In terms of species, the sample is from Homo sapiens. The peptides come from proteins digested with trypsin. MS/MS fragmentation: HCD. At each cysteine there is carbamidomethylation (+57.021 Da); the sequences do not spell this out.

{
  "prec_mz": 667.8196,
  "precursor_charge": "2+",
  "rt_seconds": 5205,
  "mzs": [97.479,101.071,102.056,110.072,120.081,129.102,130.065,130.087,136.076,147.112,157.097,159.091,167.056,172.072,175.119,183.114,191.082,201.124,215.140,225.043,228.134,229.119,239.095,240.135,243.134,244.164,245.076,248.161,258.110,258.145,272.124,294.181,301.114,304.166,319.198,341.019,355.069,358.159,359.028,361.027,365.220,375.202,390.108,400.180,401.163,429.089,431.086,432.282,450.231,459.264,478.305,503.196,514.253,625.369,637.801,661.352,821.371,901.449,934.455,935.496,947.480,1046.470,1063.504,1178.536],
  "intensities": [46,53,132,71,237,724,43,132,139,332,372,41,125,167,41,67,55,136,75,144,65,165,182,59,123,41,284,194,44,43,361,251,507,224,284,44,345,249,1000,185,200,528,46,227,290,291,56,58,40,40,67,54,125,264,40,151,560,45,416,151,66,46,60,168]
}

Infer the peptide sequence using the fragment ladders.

The precursor sits at m/z 667.8196 with charge 2+, so the neutral mass is 1333.625 Da.

Reading the y ions from the C-terminus, with water plus a proton (19.018) as the start:
y1 147.112: +128.094 = K
y2 248.161: +101.049 = T
y3 319.198: +71.037 = A
y4 432.282: +113.084 = L/I
y6 661.352: +229.070 = a gap that may be D + N (this step gives no order)
y7 821.371: +160.019 = C(+57.02)
y8 934.455: +113.084 = L/I
y9 1063.504: +129.049 = E
y10 1178.536: +115.032 = D
MH+ - last y ion: 156.10 = a gap that may be R, or G + V (this step gives no order)

b ladder, starting at 1.007 for a proton, read from the N-terminus:
b? 157.097: +156.090 = a gap that may be R, or G + V (this step gives no order)
b? 272.124: +115.027 = D
b? 401.163: +129.039 = E
b? 514.253: +113.090 = L/I

The steps fix {156.090}DELC{229.070}LATK, where a mass stands for residues that they leave open. Mass does not tell L from I, so L stands for either.

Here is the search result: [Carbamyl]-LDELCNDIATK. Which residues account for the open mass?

156.090 Da is [Carbamyl]-L, whose residues add up to 156.090.
229.070 Da is ND, whose residues add up to 229.070.
The peptide's calculated mass is 1333.618 Da.

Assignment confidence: 99%
Marked peaks:
- 102.056: imm. E
- 129.102: a1
- 130.087: y1-NH3
- 147.112: y1
- 157.097: b1
- 248.161: y2
- 272.124: b2
- 319.198: y3
- 358.159: int DEL
- 390.108: int CND
- 401.163: b3
- 432.282: y4
- 514.253: b4
- 661.352: y6
- 821.371: y7
- 934.455: y8
- 1046.470: y9-NH3
- 1063.504: y9
- 1178.536: y10